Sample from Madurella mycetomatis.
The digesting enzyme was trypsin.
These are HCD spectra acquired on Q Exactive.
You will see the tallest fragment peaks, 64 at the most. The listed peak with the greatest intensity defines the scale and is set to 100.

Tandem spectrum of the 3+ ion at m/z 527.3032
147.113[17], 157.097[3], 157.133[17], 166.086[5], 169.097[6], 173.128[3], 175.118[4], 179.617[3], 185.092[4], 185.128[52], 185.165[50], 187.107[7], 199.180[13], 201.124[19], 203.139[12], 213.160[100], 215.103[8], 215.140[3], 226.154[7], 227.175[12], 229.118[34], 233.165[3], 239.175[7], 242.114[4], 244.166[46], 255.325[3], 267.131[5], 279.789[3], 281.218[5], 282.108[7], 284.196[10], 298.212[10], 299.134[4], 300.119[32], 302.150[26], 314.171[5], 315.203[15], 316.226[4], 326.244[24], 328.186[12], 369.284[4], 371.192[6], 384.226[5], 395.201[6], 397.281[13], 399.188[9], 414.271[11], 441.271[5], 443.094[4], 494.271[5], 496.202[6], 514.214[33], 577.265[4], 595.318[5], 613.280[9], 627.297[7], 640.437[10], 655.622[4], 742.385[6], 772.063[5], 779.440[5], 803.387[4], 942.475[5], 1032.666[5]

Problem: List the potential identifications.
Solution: VEVPSDVDVILVAPK (99%)

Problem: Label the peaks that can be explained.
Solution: y2 = 244.166; b2 = 229.118; PSDVD internal = 514.214; PSD internal = 300.119; VIL internal = 326.244; a2 = 201.124; y1 = 147.113; y3 = 315.203; ILVA internal = 397.281; b3 = 328.186; y4 = 414.271; LVA internal = 284.196; y6 = 640.437; PSDVDV internal = 613.280; VPSD internal = 399.188; PSD-H2O internal = 282.108; b6 = 627.297; y2-H2O = 226.154; DVIL internal = 441.271; VDV internal = 314.171

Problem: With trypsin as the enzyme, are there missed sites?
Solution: The peptide contains none.

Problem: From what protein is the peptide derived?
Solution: Ketol-acid reductoisomerase, mitochondrial (MMYC01_202957, A0A175WE38), residues 193 to 207.